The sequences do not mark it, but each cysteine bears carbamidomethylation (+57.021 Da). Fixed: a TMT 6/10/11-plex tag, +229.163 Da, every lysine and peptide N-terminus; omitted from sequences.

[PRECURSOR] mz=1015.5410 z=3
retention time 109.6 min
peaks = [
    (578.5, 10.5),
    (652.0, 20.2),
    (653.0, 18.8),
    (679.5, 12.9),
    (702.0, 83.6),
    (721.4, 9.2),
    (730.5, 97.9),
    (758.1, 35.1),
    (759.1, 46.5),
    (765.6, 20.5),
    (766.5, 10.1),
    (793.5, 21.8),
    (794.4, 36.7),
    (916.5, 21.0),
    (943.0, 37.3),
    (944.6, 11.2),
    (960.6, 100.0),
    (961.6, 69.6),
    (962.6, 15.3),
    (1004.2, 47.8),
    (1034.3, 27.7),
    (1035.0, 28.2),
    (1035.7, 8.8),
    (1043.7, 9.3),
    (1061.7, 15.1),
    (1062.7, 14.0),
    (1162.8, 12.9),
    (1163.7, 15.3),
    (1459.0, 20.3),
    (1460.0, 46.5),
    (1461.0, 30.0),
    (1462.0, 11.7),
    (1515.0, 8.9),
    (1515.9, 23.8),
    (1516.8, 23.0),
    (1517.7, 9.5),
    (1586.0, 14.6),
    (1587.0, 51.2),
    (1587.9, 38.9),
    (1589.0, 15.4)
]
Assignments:
679.5,y4+
960.6,y7+
1061.7,y8+
1162.8,y9+
1460.0,y12+
730.5,y12++
652.0,b10++
1515.0,b12+
758.1,b12++
1586.0,b13+
793.5,b13++
721.4,y12-H2O++
961.6,y7+ M+1
1461.0,y12+ M+1
Sequence: SVAQQAETEEVIAPQ(deam)ATTPAIDTSK (low, 60%); SVAQ(deam)QAETEEVIAPQATTPAIDTSK (very low, 10%); SVAQQ(deam)AETEEVIAPQATTPAIDTSK (very low, 10%); other (very low, 20%)

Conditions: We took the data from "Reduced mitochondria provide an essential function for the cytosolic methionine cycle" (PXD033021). The sample originates from Paratrimastix pyriformis. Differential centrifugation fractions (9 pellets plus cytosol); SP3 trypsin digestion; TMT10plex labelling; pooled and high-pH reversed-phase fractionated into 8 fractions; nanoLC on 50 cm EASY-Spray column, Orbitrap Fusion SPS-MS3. Sample conditions: material: cells; tmt channels: differential centrifugation subcellular fractions (LOPIT). Proteins were subjected to digestion with trypsin. MS instrument: Orbitrap Fusion | fragmentation: CID. Low-resolution MS/MS; allow 0.5 m/z on fragment masses.